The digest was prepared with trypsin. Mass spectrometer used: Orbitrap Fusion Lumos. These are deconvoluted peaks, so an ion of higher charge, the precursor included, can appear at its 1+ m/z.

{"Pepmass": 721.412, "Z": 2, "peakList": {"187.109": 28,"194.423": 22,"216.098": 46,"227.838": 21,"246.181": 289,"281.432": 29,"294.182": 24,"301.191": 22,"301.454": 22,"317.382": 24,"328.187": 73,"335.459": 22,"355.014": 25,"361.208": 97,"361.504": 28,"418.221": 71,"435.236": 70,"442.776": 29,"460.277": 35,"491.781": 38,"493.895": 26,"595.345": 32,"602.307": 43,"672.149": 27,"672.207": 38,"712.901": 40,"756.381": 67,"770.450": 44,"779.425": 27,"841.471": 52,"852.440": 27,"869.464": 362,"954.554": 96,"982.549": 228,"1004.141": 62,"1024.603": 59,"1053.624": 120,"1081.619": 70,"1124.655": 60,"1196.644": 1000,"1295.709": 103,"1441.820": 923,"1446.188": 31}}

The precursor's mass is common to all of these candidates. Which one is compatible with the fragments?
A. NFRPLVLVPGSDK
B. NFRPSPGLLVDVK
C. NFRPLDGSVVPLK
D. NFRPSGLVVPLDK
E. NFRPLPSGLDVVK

Answer: B (NFRPSPGLLVDVK). The number of matched b and y ions is 4 for A, 14 for B, 3 for C, 4 for D and 10 for E.

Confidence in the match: 0.99
Peak assignments: b(11) (1196.644), parent (1441.820), b(8) (869.464), y(2) (246.181), b(9) (982.549), a(10) (1053.624), b(12) (1295.709), y(3) (361.208), a(9) (954.554), int. LVD (328.187), b(3) (418.221), b(10) (1081.619), b(8)(2+) (435.236), b(7) (756.381), y(10) (1024.603), a(8) (841.471), b(5) (602.307), parent-NH3(2+) (712.901), b(9)(2+) (491.781), y(4) (460.277), int. PGLLVD (595.345), b(8)-NH3 (852.440)